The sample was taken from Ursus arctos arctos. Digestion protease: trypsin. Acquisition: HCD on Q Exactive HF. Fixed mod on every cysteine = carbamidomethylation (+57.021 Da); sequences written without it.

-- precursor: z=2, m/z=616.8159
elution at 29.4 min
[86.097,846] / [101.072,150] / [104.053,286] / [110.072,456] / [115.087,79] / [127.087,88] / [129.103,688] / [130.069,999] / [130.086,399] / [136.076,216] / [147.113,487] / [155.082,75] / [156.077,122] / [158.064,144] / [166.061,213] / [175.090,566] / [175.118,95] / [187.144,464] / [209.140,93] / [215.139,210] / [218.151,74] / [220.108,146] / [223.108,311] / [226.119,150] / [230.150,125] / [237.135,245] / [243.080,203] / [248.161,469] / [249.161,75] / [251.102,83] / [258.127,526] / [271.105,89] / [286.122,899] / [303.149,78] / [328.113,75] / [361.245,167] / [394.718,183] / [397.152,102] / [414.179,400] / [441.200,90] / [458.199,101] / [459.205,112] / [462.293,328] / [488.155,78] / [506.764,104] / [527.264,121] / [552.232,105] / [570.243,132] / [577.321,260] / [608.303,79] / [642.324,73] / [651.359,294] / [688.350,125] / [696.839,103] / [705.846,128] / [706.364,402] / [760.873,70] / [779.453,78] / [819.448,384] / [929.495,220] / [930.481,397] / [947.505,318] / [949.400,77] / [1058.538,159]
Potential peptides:
1. (+26.02)-MQQLEDTLTK, probability 0.90
Calculated monoisotopic mass: 1231.6118 Da
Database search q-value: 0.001
Annotation: 147.113 [y1] | 248.161 [y2] | 361.245 [y3] | 462.293 [y4] | 577.321 [y5] | 706.364 [y6] | 819.448 [y7] | 947.505 [y8] | 158.064 [b1] | 286.122 [b2] | 414.179 [b3] | 527.264 [b4] | 129.103 [y1-H2O] | 130.086 [y1-NH3] | 230.150 [y2-H2O] | 688.350 [y6-H2O] | 929.495 [y8-H2O] | 930.481 [y8-NH3] | 1058.538 [y9-NH3] | 397.152 [b3-NH3] | 130.069 [a1] | 258.127 [a2] | 608.303 [parent-NH3 2+] | 187.144 [int. TL-CO] | 215.139 [int. TL] | 86.097 [imm L/I] | 101.072 [imm Q] | 104.053 [imm M]